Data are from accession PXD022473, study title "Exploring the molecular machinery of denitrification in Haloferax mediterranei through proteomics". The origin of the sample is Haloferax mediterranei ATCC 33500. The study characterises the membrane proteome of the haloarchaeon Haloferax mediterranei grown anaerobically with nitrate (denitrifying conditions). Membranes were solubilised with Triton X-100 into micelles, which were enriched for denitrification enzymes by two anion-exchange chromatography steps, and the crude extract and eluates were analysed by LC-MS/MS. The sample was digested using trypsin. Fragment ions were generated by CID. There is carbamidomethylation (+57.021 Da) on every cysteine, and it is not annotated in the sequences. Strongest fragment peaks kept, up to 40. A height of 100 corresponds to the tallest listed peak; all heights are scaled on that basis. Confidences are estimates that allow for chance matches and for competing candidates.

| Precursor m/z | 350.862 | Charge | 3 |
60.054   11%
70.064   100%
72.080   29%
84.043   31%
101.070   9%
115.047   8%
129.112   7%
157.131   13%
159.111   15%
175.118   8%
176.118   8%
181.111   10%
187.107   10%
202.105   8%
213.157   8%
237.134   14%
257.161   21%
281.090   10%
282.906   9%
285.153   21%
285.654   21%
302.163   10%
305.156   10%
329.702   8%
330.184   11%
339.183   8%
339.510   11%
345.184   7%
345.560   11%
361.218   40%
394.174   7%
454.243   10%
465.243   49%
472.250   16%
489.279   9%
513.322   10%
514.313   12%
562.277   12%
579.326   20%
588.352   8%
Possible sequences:
#1 VHDLPQSVR	0.99
PTMs: none
Molecular formula: C45H75N15O14
Share of listed intensity explained: 62%
Bond coverage: 5 of 8
Source protein: DUF7119 domain-containing protein (HFX_1921, I3R5V8)
Peak labels: immonium P 70.064, immonium V 72.080, immonium Q-NH3 84.043, immonium Q 101.070, immonium R 129.112, int(SV-CO) 159.111, y1 175.118, y3^2 181.111, int(SV) 187.107, b2 237.134, y2-NH3 257.161, y5-NH3^2 285.153, precursor-NH3^3 345.184, y3 361.218, b4 465.243, y4-NH3 472.250, y4 489.279